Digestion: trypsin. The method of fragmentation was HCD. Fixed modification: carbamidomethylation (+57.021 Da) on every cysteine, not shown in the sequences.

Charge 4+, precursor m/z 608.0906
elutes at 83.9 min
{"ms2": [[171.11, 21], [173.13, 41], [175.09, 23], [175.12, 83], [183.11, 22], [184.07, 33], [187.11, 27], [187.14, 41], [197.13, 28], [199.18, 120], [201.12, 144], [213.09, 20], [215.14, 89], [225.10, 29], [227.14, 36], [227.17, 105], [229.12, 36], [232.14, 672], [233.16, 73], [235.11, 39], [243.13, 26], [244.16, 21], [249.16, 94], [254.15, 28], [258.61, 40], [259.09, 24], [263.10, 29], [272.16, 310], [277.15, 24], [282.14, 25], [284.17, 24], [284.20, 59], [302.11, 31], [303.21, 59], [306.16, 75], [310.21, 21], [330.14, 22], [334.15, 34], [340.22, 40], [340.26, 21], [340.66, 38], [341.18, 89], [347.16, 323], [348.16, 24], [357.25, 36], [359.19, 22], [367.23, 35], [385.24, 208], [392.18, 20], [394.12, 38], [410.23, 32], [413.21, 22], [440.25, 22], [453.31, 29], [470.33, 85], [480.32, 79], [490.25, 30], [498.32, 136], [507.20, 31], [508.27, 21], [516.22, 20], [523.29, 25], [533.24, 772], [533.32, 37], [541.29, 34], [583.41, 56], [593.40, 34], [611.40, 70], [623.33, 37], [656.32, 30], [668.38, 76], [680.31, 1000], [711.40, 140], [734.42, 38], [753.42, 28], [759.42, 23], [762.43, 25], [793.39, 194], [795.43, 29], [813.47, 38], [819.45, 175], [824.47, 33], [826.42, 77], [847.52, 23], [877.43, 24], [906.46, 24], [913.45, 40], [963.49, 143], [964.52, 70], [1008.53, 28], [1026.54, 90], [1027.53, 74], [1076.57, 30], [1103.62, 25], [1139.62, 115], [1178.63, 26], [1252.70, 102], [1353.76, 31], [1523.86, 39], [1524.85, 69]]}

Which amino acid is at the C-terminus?
It is arginine (R).

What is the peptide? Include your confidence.
1) TGLLLLSDPDKVTIGLLFWDGR (prob. 98%)

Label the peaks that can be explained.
{"171.11": "int. GL", "173.13": "int. LS-CO", "175.12": "y1", "183.11": "int. LS-H2O", "187.14": "int. TI-CO", "197.13": "int. TI-H2O", "199.18": "int. LL-CO", "201.12": "int. LS", "213.09": "int. DP", "215.14": "int. TI", "227.17": "int. LL", "232.14": "y2", "244.16": "a3", "254.15": "b3-H2O", "258.61": "y4-NH3 2+", "272.16": "b3", "284.20": "int. GLL", "302.11": "int. WD", "306.16": "int. FW-CO", "330.14": "y3-NH3", "334.15": "int. FW", "340.26": "int. LLL", "340.66": "y5 2+", "341.18": "int. PDK", "347.16": "y3", "357.25": "a4", "367.23": "b4-H2O", "385.24": "b4", "440.25": "int. PDKV", "470.33": "a5", "480.32": "b5-H2O", "498.32": "b5", "516.22": "y4-NH3", "533.24": "y4", "541.29": "int. PDKVT", "583.41": "a6", "593.40": "b6-H2O", "611.40": "b6", "668.38": "b13-H2O 2+", "680.31": "y5", "762.43": "b15 2+", "793.39": "y6", "813.47": "b8", "963.49": "y8", "1252.70": "b12", "1353.76": "b13", "1523.86": "b15", "1524.85": "b15 13C"}

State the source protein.
Inter-alpha-trypsin inhibitor heavy chain H4 (ITIH4, Q14624), residues 832 to 853.

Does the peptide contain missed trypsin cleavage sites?
1 missed, following K11.